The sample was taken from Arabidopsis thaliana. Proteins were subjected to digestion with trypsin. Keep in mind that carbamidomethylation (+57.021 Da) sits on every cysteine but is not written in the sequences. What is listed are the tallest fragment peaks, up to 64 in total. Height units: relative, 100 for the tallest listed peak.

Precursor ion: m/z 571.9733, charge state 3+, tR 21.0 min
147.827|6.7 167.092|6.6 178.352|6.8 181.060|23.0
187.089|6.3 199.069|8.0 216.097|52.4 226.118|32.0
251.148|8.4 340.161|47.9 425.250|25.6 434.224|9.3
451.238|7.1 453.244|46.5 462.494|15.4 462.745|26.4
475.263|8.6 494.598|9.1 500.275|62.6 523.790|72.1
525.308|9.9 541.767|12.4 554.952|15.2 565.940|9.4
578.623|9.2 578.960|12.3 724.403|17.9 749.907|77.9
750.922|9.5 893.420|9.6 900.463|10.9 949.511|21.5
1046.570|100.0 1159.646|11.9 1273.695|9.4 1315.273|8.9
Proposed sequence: SQPQNLPPQQAHQLK
Confidence: 99%
Other candidates: nothing close
Mods: none | Error: +1.3 ppm | Explained intensity: 70% | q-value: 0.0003 | Measured neutral mass: 1712.898 Da
Peaks accounted for:
ion	m/z
b2-NH3	199.069
b2	216.097
int QP	226.118
int PQN	340.161
int PQNL	453.244
y8²⁺	475.263
y13³⁺	500.275
y9²⁺	523.790
y4	525.308
y6	724.403
y13²⁺	749.907
y8	949.511
y9	1046.570
y10	1159.646
y11	1273.695